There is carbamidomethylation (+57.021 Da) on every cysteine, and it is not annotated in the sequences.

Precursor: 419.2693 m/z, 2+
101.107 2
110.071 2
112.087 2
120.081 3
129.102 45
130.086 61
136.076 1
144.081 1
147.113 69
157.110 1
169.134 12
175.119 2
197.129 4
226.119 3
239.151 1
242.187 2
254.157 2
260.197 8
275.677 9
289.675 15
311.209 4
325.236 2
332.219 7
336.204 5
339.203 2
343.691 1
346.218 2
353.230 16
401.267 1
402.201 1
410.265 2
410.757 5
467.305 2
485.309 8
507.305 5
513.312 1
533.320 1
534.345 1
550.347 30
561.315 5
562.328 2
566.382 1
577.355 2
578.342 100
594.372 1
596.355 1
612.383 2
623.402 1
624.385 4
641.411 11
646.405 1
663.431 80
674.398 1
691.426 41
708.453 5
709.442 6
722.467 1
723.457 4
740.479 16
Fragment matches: 147.113 y1, 260.197 y2, 485.309 y5, 641.411 y6, 740.479 y7, 197.129 b2, 353.230 b3, 507.305 b5, 254.157 b5++, 578.342 b6, 289.675 b6++, 691.426 b7, 346.218 b7++, 129.102 y1-H2O, 130.086 y1-NH3, 242.187 y2-H2O, 624.385 y6-NH3, 723.457 y7-NH3, 336.204 b3-NH3, 561.315 b6-NH3, 674.398 b7-NH3, 169.134 a2, 325.236 a3, 550.347 a6, 663.431 a7, 410.265 precursor-H2O++, 410.757 precursor-NH3++, 226.119 internal PGA, 339.203 internal PGAI, 101.107 Imm-K, 112.087 Imm-R-NH3
First choice: PVRPGAIK - 0.99
Modifications: none
Molecular formula: C38H68N12O9
Matched intensity: 90%
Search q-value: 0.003
Observed mass: 836.524 Da
Order taken from the database: P4-G5

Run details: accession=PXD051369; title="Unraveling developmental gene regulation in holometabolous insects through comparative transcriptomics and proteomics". Organism: Bombyx mori. The sample: material: whole animal; time: pupa, day 3 post-pupation; stage: pupa. The digesting enzyme was trypsin. Precursors were fragmented using HCD; instrument: Orbitrap Exploris 480.